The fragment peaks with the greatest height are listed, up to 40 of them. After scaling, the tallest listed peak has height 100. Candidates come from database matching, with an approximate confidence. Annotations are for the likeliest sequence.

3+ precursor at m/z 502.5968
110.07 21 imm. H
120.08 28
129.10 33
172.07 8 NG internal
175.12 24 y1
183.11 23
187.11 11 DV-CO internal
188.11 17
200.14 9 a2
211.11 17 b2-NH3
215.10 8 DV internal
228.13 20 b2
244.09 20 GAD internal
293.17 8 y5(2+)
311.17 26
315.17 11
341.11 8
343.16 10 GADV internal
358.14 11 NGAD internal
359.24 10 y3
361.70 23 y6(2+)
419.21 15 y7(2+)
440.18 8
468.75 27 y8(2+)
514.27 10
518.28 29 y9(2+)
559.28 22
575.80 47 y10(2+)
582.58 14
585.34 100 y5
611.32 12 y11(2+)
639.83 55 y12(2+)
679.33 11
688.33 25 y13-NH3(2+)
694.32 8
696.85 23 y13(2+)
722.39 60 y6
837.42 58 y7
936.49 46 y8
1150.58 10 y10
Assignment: LNGADVVDHPELAR [99%]
Mods: none | Monoisotopic mass: 1504.7634 Da | Bond coverage: 11 of 13 | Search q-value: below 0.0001 | Taxon: Akkermansia muciniphila | Observed mass: 1504.769 Da

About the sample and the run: Sample source (organism): Akkermansia muciniphila ATCC BAA-835. Digest: trypsin. Recorded with HCD fragmentation (instrument: Orbitrap Exploris 480).